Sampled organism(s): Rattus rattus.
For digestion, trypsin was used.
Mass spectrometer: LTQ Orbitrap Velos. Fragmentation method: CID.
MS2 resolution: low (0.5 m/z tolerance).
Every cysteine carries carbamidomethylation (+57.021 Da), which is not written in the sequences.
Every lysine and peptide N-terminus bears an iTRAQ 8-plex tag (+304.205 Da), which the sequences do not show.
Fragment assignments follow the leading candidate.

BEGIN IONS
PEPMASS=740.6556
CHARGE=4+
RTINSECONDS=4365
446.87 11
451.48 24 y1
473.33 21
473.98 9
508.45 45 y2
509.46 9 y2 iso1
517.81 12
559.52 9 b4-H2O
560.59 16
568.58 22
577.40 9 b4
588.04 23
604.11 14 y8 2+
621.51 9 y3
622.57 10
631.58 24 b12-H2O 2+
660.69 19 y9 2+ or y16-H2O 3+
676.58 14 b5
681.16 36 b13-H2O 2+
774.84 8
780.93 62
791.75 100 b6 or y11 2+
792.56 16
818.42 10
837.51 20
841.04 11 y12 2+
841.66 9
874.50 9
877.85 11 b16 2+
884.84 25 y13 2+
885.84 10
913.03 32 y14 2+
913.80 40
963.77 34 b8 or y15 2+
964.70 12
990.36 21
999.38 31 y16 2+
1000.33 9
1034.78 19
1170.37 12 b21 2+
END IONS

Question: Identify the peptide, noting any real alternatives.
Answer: GTGGVDTAATGSVFDISNLDRLGK, 0.99

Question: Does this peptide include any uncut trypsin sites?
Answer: 1 missed: after R21.